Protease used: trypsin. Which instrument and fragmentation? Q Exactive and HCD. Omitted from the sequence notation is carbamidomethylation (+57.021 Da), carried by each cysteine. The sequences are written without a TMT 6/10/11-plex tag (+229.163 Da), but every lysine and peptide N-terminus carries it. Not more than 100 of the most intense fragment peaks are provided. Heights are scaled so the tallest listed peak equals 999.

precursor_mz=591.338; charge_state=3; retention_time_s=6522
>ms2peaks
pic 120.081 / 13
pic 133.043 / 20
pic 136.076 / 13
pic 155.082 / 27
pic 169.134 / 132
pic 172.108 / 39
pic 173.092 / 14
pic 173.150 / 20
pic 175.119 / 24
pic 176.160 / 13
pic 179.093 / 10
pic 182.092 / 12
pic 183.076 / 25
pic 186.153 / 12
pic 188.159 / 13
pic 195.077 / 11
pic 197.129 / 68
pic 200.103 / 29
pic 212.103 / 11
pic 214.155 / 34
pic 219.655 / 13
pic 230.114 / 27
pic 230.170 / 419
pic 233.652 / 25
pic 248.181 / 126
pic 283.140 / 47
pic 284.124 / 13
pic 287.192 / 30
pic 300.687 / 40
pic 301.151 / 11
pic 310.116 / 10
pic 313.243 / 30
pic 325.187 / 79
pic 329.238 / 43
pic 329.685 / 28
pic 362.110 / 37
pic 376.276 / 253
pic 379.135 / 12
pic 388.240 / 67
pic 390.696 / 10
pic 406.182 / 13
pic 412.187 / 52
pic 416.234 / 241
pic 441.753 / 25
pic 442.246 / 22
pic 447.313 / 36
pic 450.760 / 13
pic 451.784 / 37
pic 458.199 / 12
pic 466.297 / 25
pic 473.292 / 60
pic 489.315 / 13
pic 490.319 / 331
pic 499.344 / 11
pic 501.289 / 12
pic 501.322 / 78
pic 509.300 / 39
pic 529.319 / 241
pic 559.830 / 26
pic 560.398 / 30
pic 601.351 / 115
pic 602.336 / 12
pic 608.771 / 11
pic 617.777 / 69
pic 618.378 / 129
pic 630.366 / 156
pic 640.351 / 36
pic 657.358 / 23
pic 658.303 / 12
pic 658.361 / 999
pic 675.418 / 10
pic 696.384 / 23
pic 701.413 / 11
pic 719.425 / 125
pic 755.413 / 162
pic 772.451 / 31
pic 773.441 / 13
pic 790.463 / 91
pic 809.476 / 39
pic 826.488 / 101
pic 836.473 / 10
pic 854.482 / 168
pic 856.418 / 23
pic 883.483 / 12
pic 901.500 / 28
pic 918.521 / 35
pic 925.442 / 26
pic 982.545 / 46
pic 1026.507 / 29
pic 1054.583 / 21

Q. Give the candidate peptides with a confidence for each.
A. GELEPVQATQNK
Match probability: 99%

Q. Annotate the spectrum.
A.
376.276 y1
490.319 y2
618.378 y3
719.425 y4
790.463 y5
918.521 y6
509.300 y7 2+
287.192 b1
416.234 b2
529.319 b3
658.361 b4
755.413 b5
854.482 b6
982.545 b7
473.292 y2-NH3
601.351 y3-NH3
701.413 y4-H2O
772.451 y5-H2O
773.441 y5-NH3
901.500 y6-NH3
450.760 y6-H2O 2+
640.351 b4-H2O
836.473 b6-H2O
388.240 a2
501.322 a3
630.366 a4
826.488 a6
155.082 int AT-H2O
169.134 int PV-CO
172.108 int QA-CO
173.092 int AT
197.129 int PV
200.103 int QA
212.103 int TQ-H2O
230.114 int TQ
283.140 int QAT-H2O
301.151 int QAT
325.187 int PVQ
230.170 whole tag